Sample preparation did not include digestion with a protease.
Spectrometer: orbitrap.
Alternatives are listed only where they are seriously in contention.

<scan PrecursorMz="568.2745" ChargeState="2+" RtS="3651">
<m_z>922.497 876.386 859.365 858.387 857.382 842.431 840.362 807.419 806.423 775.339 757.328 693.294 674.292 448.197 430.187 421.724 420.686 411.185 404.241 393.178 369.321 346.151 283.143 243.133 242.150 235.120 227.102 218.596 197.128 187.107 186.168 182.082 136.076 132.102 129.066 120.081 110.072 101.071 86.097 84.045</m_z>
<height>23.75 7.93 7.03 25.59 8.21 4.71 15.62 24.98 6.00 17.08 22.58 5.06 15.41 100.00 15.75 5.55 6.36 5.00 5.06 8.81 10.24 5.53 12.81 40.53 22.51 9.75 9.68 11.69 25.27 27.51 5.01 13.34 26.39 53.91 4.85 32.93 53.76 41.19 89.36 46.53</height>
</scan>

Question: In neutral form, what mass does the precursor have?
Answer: 1134.534 Da = 2 × (m/z − 1.00728).

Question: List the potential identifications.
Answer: FYHPETTQL
Probability: 99%

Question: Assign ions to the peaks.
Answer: y1 +L 132.10; b3 +FYH 448.20; b5 +PE 674.29; b6 +T 775.34; b7 +T 876.39; y2-H2O 242.15; y2-NH3 243.13; b3-H2O 430.19; b6-H2O 757.33; a2 283.14; int. PE 227.10; int. HP 235.12; imm E-H2O 84.05; imm L/I 86.10; imm Q 101.07; imm H 110.07; imm F 120.08; imm Y 136.08

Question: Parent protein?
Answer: RNA-binding protein FXR1 (FXR1, P51114), residues 160 to 168.